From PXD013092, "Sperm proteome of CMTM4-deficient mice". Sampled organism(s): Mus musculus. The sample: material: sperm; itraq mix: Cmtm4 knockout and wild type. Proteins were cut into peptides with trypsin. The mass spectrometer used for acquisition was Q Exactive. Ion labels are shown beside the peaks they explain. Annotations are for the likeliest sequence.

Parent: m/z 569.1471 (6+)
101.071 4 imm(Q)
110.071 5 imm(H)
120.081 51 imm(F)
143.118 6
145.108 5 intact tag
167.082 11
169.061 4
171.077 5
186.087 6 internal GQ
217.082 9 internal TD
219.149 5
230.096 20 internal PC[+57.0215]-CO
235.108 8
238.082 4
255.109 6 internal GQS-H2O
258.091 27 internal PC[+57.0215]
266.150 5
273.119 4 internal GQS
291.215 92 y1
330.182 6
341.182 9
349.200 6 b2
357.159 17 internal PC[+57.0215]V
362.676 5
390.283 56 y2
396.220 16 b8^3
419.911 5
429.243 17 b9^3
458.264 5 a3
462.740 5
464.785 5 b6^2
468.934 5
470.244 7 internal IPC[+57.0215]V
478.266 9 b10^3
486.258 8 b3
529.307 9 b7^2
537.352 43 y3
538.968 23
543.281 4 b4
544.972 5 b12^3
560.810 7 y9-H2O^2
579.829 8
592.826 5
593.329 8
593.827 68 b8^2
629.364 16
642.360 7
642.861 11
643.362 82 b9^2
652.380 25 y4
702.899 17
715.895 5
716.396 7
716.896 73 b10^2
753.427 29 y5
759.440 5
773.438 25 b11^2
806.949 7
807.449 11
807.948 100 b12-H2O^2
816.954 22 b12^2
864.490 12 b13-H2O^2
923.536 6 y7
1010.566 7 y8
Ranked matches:
  [+144.1021]-GFHGIK[+144.1021]EEVFLSIPC[+57.0215]VLGQSGITDFVK[+144.1021]: very strong
Modifications: an iTRAQ 4-plex tag on the N-terminus, an iTRAQ 4-plex tag on K6, carbamidomethylation on C15 and an iTRAQ 4-plex tag on K27 | Error: -2.7 ppm | Explained intensity: 81% | Bonds covered: 17 of 26 | Organism: Mus musculus | Precursor neutral mass: 3408.839 Da